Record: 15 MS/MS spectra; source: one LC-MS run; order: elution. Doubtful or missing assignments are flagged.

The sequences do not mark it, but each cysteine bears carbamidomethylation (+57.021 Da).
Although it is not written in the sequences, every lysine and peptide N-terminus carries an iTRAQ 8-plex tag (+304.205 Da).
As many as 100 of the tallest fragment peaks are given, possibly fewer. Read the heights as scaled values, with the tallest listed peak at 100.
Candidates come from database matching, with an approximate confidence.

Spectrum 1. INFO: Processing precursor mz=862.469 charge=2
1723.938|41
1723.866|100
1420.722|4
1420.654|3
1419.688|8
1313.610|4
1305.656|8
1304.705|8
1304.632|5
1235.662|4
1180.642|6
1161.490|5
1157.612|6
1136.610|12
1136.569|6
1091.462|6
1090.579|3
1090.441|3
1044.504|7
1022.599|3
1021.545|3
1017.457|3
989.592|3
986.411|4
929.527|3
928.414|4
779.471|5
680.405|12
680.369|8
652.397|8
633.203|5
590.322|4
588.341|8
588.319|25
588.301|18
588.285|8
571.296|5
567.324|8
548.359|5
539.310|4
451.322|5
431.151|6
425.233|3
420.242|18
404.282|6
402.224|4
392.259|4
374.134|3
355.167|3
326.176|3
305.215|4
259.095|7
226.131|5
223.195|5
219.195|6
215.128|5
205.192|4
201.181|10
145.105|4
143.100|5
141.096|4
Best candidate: DFIVQGGDPTGTGR (0.90)
Modifications: only the fixed ones
Explained intensity: 23%
Observed mass: 1722.923 Da
What each peak is: 305.215 cleaved tag; 420.242 b1; 539.310 a2; 567.324 b2; 571.296 y6-NH3; 588.319 y6; 652.397 a3; 680.405 b3; 779.471 b4; 928.414 y10-NH3; 1021.545 b7; 1044.504 y11; 1136.569 b8; 1157.612 y12

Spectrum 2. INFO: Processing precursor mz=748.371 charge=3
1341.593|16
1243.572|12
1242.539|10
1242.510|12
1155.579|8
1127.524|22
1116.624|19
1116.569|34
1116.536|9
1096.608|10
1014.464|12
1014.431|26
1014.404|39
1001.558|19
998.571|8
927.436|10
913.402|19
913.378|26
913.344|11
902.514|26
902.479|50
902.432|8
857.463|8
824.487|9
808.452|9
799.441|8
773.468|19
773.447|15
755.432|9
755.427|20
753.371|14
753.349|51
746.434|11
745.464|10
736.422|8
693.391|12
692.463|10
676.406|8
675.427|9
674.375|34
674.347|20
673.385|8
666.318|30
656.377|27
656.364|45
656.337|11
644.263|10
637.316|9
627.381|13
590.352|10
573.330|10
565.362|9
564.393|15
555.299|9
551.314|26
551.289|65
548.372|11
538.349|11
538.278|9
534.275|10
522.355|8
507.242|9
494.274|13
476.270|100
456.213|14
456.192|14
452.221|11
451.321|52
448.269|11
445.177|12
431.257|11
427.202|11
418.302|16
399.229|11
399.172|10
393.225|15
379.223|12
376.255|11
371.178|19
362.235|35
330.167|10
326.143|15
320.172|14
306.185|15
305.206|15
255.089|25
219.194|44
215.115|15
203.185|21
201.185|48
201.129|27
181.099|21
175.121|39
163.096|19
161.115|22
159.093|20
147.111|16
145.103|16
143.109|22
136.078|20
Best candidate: GNPTVEVDLTCSDGTFAR (0.99)
Modifications: only the fixed ones
Explained intensity: 37%
Observed mass: 2242.091 Da
What each peak is: 175.121 y1; 330.167 internal TVE; 362.235 b1; 393.225 y3; 476.270 b2; 494.274 y4; 534.275 y5-NH3; 551.289 y5; 573.330 b3; 656.364 b4-H2O; 666.318 y6; 674.375 b4; 753.349 y7; 755.432 b5-H2O; 773.447 b5; 902.479 b6; 913.378 y8; 1001.558 b7; 1014.431 y9; 1116.569 b8; 1127.524 y10; 1242.539 y11; 1341.593 y12

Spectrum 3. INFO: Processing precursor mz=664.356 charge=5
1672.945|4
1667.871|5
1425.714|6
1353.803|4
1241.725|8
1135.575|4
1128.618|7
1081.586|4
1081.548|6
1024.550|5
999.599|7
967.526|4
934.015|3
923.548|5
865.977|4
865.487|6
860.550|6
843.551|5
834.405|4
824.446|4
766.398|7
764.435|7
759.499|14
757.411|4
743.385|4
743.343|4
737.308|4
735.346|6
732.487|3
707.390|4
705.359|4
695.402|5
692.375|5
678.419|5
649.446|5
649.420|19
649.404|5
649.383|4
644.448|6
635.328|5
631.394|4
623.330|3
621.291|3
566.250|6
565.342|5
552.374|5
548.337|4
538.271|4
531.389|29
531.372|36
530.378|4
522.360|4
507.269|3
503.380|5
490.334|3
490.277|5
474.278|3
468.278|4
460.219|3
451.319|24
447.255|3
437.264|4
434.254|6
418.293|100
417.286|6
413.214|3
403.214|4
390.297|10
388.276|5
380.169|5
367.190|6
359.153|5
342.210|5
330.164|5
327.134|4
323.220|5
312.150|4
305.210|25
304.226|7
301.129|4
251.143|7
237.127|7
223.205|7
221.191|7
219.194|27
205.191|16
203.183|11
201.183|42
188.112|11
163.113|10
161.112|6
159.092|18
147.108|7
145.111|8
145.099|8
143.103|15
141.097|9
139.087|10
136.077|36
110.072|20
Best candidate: IIIDTYGGWGAHGGGAFSGKDPTK (0.90)
Modifications: only the fixed ones
Explained intensity: 37%
Observed mass: 3316.744 Da
What each peak is: 110.072 immonium H; 136.077 immonium Y; 159.092 immonium W; 301.129 internal GGW; 330.164 internal IDT; 390.297 a1; 418.293 b1; 451.319 y1; 503.380 a2; 531.389 b2; 552.374 y2; 649.420 y3; 759.499 b4; 764.435 y4; 860.550 b5; 865.487 y12++; 934.015 y13++; 967.526 y23+++; 1425.714 b23-NH3++; 1672.945 y11

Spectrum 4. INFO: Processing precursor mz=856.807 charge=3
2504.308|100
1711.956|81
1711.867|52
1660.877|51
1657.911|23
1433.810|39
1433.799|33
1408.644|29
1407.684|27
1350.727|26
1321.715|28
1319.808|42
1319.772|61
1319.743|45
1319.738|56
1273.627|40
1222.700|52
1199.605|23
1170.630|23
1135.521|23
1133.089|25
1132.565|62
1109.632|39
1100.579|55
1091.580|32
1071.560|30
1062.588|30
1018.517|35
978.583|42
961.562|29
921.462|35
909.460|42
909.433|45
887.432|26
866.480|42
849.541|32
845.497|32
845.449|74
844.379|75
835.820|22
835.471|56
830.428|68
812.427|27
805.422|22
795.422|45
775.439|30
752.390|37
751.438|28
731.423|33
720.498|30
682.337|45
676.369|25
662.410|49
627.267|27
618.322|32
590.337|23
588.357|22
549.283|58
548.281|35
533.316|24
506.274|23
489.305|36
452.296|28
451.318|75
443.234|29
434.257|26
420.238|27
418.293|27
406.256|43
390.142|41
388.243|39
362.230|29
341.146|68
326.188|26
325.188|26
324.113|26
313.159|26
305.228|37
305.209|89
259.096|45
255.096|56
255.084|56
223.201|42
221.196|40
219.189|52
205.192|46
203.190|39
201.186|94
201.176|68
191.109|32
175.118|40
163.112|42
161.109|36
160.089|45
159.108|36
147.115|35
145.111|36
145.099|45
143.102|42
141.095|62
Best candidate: TM(ox)EINPENPIMEELRK (0.90)
Modifications: oxidation on M2
Explained intensity: 18%
Observed mass: 2567.399 Da
What each peak is: 305.209 cleaved tag; 406.256 b1; 451.318 y1; 682.337 b3; 720.498 y3; 731.423 b4-CH4SO; 795.422 b4; 849.541 y4; 909.460 b5; 961.562 y5-NH3; 978.583 y5; 1071.560 b7-CH4SO; 1109.632 y6; 1222.700 y7; 1319.772 y8; 1433.810 y9

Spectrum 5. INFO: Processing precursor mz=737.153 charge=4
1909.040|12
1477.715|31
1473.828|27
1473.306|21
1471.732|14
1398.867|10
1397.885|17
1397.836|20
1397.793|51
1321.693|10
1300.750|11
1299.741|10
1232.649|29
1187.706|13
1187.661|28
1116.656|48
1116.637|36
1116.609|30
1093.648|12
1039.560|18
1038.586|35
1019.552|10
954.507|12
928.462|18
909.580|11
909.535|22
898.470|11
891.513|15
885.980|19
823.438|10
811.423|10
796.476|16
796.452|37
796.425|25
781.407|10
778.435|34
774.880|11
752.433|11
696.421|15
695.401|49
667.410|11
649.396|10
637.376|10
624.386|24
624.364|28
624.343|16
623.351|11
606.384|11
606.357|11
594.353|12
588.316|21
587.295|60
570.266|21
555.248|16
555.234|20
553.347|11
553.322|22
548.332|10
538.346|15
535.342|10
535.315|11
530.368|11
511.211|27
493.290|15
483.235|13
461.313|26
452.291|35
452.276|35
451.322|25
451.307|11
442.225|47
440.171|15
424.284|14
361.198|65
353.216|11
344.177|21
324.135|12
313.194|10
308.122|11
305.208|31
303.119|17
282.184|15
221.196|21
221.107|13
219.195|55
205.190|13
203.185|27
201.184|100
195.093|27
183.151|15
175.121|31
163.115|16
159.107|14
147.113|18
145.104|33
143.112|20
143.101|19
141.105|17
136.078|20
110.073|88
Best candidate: FTAATLEHGMNAPIAPKPEWR (0.99)
Modifications: only the fixed ones
Explained intensity: 39%
Observed mass: 2944.583 Da
What each peak is: 110.073 immonium H; 175.121 y1; 344.177 y2-NH3; 353.216 internal APIA; 361.198 y2; 424.284 a1; 440.171 internal HGMN; 452.276 b1; 535.315 b2-H2O; 553.322 b2; 570.266 y4-NH3; 587.295 y4; 588.316 b8++; 594.353 y7++; 606.357 b3-H2O; 624.364 b3; 667.410 a4; 695.401 b4; 774.880 b12++; 778.435 b5-H2O; 796.452 b5; 885.980 y13++; 891.513 b6-H2O; 909.535 b6; 954.507 y14++; 1038.586 b7; 1116.656 y6; 1187.706 y7; 1232.649 b9; 1300.750 y8; 1397.836 y9; 1477.715 b11

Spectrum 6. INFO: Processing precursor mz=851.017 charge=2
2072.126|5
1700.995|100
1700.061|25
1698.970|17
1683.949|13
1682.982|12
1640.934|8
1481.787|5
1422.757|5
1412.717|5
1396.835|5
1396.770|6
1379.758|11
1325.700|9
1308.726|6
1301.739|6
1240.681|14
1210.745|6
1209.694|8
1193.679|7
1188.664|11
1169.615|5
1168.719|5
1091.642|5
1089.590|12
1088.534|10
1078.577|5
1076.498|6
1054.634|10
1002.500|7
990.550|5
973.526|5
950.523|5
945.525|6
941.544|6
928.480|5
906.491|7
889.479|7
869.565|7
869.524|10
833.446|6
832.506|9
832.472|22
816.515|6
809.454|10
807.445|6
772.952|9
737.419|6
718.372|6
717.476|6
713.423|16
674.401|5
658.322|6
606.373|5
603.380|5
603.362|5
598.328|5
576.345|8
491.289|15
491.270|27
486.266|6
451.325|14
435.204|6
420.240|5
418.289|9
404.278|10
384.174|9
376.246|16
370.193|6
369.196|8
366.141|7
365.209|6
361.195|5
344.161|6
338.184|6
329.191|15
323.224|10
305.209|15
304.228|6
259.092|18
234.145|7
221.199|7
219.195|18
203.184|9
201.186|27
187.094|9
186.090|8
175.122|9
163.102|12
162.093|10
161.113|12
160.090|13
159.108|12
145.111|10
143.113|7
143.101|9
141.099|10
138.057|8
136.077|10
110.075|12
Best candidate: ADILDSALLRPGR (0.90)
Modifications: only the fixed ones
Explained intensity: 13%
Observed mass: 1700.019 Da
What each peak is: 305.209 cleaved tag; 329.191 y3; 376.246 b1; 491.270 b2; 832.472 b5; 869.524 y8; 990.550 b7; 1193.679 y11-NH3; 1210.745 y11; 1308.726 y12-NH3

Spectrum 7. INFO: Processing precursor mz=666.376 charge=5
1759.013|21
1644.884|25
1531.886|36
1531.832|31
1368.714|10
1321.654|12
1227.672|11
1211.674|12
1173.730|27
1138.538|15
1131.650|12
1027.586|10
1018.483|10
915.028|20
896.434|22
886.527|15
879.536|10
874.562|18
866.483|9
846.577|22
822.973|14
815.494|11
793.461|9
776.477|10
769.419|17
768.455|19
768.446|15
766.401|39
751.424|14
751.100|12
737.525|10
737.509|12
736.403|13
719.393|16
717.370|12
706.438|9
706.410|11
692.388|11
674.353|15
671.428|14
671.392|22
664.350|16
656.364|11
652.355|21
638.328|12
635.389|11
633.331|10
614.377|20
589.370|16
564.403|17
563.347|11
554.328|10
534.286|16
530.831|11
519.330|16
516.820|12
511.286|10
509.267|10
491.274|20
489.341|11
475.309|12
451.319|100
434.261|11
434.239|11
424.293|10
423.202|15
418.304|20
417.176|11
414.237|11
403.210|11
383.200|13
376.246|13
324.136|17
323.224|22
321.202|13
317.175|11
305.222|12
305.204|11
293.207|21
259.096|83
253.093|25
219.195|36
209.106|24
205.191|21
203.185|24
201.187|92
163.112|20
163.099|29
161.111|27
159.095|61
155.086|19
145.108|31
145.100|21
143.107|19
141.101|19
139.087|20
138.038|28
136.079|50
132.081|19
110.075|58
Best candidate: KHWIGGEDILAVAHDVPIPGYK (0.99)
Modifications: only the fixed ones
Explained intensity: 23%
Observed mass: 3326.844 Da
What each peak is: 136.079 immonium Y; 451.319 y1; 511.286 b8+++; 530.831 b3++; 614.377 y2; 635.389 b6-H2O++; 656.364 y9-H2O++; 671.392 y3; 692.388 y10-NH3++; 737.509 b1; 751.100 b15+++; 751.424 y4-NH3; 768.455 y4; 822.973 b9++; 846.577 a2; 874.562 b2; 915.028 b11++; 1173.730 b4; 1227.672 y20++; 1531.832 b8

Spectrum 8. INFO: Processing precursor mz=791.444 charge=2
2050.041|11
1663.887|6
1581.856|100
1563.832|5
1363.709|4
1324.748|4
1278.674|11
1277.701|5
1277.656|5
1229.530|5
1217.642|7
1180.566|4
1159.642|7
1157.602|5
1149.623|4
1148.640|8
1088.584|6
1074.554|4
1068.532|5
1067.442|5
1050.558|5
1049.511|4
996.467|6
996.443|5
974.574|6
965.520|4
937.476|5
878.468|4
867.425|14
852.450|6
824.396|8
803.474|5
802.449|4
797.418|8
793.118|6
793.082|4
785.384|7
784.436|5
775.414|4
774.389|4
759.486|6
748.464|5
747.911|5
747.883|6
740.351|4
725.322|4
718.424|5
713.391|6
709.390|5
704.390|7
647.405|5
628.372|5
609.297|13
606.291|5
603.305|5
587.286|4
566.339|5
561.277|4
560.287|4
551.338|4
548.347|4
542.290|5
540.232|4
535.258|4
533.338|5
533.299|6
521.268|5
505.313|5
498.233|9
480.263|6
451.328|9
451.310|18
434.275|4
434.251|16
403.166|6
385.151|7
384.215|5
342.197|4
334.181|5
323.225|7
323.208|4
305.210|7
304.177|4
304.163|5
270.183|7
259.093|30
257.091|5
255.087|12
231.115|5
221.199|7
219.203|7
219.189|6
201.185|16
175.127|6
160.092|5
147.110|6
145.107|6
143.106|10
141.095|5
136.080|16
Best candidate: EVLIVDEFTGR (0.90)
Modifications: only the fixed ones
Explained intensity: 8%
Observed mass: 1580.873 Da
What each peak is: 305.210 cleaved tag; 434.251 b1; 480.263 y4; 609.297 y5; 759.486 b4; 1148.640 y10

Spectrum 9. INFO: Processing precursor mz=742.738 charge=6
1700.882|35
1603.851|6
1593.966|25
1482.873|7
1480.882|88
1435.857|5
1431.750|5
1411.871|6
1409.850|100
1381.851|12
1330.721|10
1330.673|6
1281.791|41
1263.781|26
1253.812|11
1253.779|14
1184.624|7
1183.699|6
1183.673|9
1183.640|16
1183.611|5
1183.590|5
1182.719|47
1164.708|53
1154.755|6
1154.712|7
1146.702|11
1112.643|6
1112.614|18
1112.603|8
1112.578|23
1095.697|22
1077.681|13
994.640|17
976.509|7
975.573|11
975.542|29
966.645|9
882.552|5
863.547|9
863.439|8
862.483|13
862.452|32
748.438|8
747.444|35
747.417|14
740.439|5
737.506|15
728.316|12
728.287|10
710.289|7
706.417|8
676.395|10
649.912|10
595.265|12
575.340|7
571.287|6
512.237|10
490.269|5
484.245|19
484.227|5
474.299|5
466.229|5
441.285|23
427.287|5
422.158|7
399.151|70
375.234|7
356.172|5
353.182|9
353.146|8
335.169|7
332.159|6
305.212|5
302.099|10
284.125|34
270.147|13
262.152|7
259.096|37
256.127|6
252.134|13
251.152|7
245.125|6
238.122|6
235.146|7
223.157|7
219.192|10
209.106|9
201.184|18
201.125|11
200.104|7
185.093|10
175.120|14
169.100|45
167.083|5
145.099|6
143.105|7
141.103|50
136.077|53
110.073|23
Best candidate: KGSITSVQAIYVPADDLTDPAPATTFAHLDATTVLSR (0.99)
Modifications: only the fixed ones
Explained intensity: 57%
Observed mass: 4450.384 Da
What each peak is: 110.073 immonium H; 136.077 immonium Y; 175.120 y1; 200.104 internal QA; 245.125 y2-NH3; 262.152 y2; 302.099 internal ADD; 305.212 cleaved tag; 356.172 internal FAH; 375.234 y3; 399.151 internal PADD; 441.285 b3++; 474.299 y4; 575.340 y5; 676.395 y6; 737.506 b1; 747.444 y7; 862.452 y8; 863.547 b3-H2O; 966.645 a4; 975.542 y9; 994.640 b4; 1077.681 b5-H2O; 1095.697 b5; 1112.603 y10; 1164.708 b6-H2O; 1182.719 b6; 1183.640 y11; 1263.781 b7-H2O; 1281.791 b7; 1330.721 y12; 1381.851 a8; 1409.850 b8; 1431.750 y13; 1480.882 b9; 1593.966 b10; 1603.851 y15; 1700.882 y16

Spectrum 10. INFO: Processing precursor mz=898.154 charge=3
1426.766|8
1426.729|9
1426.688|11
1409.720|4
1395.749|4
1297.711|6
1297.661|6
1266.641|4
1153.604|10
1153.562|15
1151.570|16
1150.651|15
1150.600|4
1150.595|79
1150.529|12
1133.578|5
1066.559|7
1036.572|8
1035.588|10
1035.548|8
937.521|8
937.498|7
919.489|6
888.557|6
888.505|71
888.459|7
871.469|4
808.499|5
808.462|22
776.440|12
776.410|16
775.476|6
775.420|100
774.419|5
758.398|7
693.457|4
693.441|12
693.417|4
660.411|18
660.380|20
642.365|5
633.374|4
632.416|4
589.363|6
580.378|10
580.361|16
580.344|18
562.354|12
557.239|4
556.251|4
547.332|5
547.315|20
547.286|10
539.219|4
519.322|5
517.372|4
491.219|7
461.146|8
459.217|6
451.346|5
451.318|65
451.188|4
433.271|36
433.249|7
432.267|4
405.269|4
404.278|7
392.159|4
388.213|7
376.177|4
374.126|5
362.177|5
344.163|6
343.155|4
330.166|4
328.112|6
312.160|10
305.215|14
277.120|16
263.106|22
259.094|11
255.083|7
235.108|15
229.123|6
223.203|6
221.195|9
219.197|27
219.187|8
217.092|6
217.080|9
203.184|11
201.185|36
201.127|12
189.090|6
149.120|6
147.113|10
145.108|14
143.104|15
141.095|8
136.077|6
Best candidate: QNIDIFDFELSEEDLEK (0.99)
Modifications: only the fixed ones
Explained intensity: 40%
Observed mass: 2691.440 Da
What each peak is: 305.215 cleaved tag; 330.166 internal ELS; 405.269 a1; 433.271 b1; 451.318 y1; 519.322 a2; 547.315 b2; 562.354 y2-H2O; 580.361 y2; 632.416 a3; 660.411 b3; 693.441 y3; 758.398 b4-NH3; 775.420 b4; 808.462 y4; 871.469 b5-NH3; 888.505 b5; 919.489 y5-H2O; 937.521 y5; 1035.588 b6; 1066.559 y6; 1133.578 b7-NH3; 1150.600 b7; 1153.604 y7; 1297.661 b8; 1426.729 b9

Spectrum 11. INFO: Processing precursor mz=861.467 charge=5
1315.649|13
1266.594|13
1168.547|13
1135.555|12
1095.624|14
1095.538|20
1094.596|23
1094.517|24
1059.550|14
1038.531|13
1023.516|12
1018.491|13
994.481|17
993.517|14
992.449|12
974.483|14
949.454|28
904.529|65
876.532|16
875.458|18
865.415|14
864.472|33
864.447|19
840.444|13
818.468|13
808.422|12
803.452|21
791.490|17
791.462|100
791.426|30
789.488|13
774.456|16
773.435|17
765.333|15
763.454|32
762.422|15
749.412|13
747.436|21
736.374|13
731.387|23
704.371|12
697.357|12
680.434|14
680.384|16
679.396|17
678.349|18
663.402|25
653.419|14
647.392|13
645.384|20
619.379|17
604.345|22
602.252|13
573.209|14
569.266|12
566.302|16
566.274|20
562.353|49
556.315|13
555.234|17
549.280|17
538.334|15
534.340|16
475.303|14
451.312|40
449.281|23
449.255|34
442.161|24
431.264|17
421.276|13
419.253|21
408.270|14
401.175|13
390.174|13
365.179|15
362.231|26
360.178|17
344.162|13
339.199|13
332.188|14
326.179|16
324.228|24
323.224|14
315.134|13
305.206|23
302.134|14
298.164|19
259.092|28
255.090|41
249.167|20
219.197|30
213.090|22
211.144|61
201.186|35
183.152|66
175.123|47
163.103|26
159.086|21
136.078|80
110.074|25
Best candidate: GSITQIPILTMPNDDITHPTPDLTGYITEGQIYIDR (0.60)
Observed mass: 4302.299 Da
What each peak is: 110.074 immonium H; 136.078 immonium Y; 175.123 y1; 315.134 internal EGQ; 324.228 internal IPI; 362.231 b1; 421.276 a2; 431.264 b2-H2O; 442.161 internal PNDD; 449.255 internal ITHP; 549.280 y4-NH3; 562.353 b3; 566.302 y4; 645.384 b4-H2O; 663.402 b4; 773.435 b5-H2O; 791.462 b5; 864.447 y7; 904.529 b6; 993.517 y8

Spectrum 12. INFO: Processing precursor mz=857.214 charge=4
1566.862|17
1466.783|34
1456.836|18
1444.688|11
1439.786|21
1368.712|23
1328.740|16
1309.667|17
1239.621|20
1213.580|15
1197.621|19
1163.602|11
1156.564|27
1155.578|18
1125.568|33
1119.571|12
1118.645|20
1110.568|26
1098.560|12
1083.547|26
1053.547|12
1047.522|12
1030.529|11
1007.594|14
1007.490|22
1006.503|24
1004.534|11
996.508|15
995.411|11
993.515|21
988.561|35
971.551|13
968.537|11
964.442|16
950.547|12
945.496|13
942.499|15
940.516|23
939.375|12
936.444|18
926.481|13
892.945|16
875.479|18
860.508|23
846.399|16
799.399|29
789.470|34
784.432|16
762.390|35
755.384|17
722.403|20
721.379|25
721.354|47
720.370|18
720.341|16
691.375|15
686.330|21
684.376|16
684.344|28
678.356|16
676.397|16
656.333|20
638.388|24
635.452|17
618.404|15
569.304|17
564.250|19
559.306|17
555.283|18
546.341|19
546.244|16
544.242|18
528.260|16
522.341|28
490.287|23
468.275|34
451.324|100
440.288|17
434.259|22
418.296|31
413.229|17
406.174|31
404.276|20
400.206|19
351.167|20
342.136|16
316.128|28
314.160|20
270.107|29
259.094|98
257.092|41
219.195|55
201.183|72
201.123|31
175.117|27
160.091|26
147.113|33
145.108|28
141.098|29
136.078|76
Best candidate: ANWIAQHNAGVMADLDFFIGDEALAK (0.90)
Modifications: only the fixed ones
Explained intensity: 15%
Observed mass: 3424.827 Da
What each peak is: 451.324 y1; 490.287 b2; 618.404 y3-NH3; 635.452 y3; 684.376 b10++; 789.470 b4; 799.399 b12++; 860.508 b5; 950.547 y6; 988.561 b6; 1006.503 b16++; 1466.783 b11

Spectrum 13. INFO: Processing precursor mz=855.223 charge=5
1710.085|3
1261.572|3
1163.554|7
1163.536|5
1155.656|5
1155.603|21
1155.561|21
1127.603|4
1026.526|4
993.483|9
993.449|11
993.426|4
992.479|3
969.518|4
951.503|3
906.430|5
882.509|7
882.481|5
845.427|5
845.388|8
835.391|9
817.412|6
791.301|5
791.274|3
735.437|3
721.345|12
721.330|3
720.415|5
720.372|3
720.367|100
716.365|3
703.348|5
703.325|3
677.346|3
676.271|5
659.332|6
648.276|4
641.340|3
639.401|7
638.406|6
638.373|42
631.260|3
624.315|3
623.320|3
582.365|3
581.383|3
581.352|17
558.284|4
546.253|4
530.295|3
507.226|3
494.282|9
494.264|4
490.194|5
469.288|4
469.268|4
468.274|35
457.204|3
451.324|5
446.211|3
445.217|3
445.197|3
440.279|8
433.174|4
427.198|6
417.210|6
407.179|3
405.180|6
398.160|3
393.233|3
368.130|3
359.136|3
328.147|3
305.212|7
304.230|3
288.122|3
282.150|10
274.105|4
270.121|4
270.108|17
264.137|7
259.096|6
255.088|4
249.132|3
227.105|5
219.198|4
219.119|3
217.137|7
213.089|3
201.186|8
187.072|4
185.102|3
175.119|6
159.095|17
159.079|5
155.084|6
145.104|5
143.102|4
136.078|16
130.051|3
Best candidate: YLGPFSGEPPSYLTGEFPGDYGWDTAGLSADPETFAR (0.90)
Modifications: only the fixed ones
Explained intensity: 54%
Observed mass: 4271.079 Da
What each peak is: 136.078 immonium Y; 159.095 immonium W; 175.119 y1; 187.072 internal GE; 270.108 internal PGD; 305.212 cleaved tag; 328.147 internal PET; 359.136 internal GWD; 433.174 internal PGDY; 440.279 a1; 468.274 b1; 490.194 internal PGDYG; 494.264 y4; 546.253 internal PETFA; 581.352 b2; 623.320 y5; 638.373 b3; 659.332 y13-H2O++; 676.271 internal PGDYGW; 703.348 y6-NH3; 720.367 y6; 735.437 b4; 835.391 y7; 882.509 b5; 906.430 y8; 969.518 b6; 993.449 y9; 1127.603 a8; 1155.603 b8; 1163.554 y11

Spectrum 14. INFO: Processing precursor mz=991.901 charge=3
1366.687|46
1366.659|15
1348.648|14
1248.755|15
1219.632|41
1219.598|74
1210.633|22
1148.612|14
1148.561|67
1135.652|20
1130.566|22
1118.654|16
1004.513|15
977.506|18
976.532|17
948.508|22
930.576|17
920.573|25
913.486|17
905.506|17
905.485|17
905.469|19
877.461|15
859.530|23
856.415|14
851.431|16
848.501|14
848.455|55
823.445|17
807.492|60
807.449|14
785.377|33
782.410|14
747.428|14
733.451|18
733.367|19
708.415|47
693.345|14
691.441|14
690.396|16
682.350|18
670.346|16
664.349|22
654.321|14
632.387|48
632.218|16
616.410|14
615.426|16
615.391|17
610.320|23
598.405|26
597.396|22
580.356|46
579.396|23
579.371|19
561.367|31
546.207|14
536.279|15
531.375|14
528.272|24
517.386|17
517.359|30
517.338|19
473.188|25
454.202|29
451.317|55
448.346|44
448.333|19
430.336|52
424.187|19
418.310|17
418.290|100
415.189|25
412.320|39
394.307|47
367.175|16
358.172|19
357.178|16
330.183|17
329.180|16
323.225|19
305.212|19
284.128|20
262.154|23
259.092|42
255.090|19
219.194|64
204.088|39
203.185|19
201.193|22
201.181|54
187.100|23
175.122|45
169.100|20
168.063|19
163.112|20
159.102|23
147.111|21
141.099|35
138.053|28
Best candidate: LVDTNGAGDAFVGGFLSQLVQEK (0.99)
Modifications: only the fixed ones
Explained intensity: 23%
Observed mass: 2972.681 Da
What each peak is: 305.212 cleaved tag; 329.180 internal LSQ; 357.178 internal VQE; 418.290 b1; 451.317 y1; 517.359 b2; 580.356 y2; 632.387 b3; 690.396 y3-H2O; 708.415 y3; 733.451 b4; 807.492 y4; 905.506 y14-NH3++; 920.573 y5; 1118.654 y7-NH3; 1130.566 b9-NH3; 1135.652 y7; 1248.755 y8; 1348.648 b11-NH3

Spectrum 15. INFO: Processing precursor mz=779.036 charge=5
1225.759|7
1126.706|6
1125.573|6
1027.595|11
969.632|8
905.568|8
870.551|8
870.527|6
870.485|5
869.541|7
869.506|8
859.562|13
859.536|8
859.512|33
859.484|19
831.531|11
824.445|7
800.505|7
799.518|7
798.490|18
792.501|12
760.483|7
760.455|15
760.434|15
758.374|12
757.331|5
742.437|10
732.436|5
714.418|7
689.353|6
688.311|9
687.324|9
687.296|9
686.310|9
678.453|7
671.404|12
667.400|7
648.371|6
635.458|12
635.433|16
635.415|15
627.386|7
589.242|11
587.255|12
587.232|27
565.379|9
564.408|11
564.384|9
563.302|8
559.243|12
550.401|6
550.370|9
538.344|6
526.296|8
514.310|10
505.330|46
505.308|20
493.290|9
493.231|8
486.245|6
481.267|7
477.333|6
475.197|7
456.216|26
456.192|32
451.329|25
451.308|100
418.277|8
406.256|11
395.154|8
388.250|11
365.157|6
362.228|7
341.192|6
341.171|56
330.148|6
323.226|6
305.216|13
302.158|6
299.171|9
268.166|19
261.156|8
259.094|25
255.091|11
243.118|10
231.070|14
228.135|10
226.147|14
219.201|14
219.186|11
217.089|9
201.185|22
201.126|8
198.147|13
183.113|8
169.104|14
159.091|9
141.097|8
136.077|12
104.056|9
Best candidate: TVPSAVPAVVFLSGGQSEEEATLNLNAINQVK (0.90)
Modifications: only the fixed ones
Explained intensity: 16%
Observed mass: 3890.144 Da
What each peak is: 305.216 cleaved tag; 406.256 b1; 477.333 a2; 505.330 b2; 671.404 b4-H2O; 678.453 y3; 742.437 b5-H2O; 760.455 b5; 792.501 y4; 831.531 a6; 859.512 b6; 905.568 y5; 1027.595 b8; 1225.759 b10

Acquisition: The sample was prepared from Arachis hypogaea. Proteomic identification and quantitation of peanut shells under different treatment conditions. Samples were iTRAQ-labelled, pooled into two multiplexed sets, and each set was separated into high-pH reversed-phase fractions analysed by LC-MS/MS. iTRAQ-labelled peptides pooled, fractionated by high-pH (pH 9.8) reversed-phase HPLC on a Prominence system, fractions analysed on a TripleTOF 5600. Sample conditions: run type: fraction series; material: shell; extract: high-pH reversed-phase peptide fraction; itraq channels: mixed treatment conditions. The digestion used trypsin. MS used: TripleTOF 5600.